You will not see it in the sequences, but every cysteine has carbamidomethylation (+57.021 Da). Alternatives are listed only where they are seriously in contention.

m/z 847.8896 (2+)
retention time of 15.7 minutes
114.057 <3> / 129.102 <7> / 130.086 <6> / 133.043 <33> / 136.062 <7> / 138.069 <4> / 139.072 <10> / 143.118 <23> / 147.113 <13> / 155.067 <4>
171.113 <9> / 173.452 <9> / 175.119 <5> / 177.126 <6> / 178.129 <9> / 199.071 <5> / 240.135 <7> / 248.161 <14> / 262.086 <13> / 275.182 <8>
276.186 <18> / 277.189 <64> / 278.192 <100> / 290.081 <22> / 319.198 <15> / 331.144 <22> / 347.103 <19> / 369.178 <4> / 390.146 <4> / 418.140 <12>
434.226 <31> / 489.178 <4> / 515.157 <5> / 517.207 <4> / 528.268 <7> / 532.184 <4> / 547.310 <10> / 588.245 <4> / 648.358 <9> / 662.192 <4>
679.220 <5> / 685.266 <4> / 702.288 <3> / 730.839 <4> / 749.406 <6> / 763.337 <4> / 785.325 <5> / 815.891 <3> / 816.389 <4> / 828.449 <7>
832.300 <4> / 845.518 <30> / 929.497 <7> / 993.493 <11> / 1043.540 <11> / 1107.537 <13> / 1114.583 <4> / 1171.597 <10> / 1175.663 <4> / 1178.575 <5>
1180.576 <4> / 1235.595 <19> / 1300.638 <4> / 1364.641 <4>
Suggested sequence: AVCEGANM[+15.9949]PTTIDATK, probability 0.99
Elemental formula: C68H115N19O27S2; Theoretical neutral mass: 1693.7651 Da; Error: -0.3 ppm; Explained intensity: 50%; Residues whose order the peaks leave open: A1-V2, M8-P9
Marked peaks:
y(1)-H2O: 129.102
y(1)-NH3: 130.086
imm. C(cam): 133.043
a(2): 143.118
y(1): 147.113
b(2): 171.113
y(2): 248.161
y(3): 319.198
b(3): 331.144
CEG internal: 347.103
GANM[+15.9949] internal: 390.146
CEGA internal: 418.140
y(4): 434.226
b(5): 517.207
PTTID internal: 528.268
y(5): 547.310
b(6): 588.245
y(6): 648.358
b(7)-NH3: 685.266
b(7): 702.288
y(7): 749.406
b(8)-CH4SO: 785.325
precursor-CH4SO²⁺: 815.891
precursor-CH4SO²⁺ isotope: 816.389
y(8)-H2O: 828.449
b(8)-NH3: 832.300
y(9)-CH4SO: 929.497
y(9): 993.493
y(10)-CH4SO: 1043.540
y(10): 1107.537
y(11)-CH4SO: 1114.583
y(12)-CH4SO: 1171.597
y(11): 1178.575
y(12): 1235.595
y(13)-CH4SO: 1300.638
y(13): 1364.641

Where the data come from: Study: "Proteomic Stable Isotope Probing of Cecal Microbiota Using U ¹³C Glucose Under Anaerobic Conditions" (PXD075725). Proteins extracted from anaerobic cultures, FASP trypsin digestion (30 kDa filters), desalted; 1 µg peptides on XSelect CSH C18 nanoLC, 90 min gradient, Orbitrap Fusion DDA, HCD MS2 at 30,000 resolution, 5 m/z isolation window. Sample details: organism: mouse cecal microbiota; treatment: 100% U-13C glucose labelling; medium: deoxygenated M9 medium with 0.3 g/L sodium thioglycolate; setting: anaerobic incubation. Protein digestion was performed with trypsin. Recorded with HCD fragmentation (instrument: Orbitrap Fusion Lumos).